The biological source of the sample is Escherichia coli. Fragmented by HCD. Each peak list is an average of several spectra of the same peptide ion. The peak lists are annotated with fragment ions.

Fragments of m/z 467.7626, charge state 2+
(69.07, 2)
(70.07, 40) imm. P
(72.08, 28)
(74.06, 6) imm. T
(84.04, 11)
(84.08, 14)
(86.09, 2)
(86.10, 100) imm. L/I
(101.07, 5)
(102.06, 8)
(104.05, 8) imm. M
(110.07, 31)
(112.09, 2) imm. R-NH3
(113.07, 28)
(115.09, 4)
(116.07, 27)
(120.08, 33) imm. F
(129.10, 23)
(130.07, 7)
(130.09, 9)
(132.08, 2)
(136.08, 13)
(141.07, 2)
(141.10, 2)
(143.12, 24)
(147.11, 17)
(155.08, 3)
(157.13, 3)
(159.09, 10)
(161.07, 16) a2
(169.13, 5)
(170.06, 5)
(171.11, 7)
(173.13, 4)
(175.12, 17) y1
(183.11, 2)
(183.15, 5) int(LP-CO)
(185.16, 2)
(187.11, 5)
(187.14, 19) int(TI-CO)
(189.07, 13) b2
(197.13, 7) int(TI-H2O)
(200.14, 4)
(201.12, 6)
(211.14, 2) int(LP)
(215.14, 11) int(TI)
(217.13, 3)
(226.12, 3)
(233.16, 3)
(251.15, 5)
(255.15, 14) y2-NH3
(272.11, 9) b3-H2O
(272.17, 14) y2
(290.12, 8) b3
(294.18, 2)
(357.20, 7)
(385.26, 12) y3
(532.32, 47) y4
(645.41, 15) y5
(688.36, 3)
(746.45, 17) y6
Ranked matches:
  GMTIFLPR (probable, 90%)
  GMTLFLPR (outside chance, 5%)
PTMs: none
Monoisotopic mass: 933.5106 Da
Backbone bonds with an ion: 6 of 7
Order taken from the database: G1-M2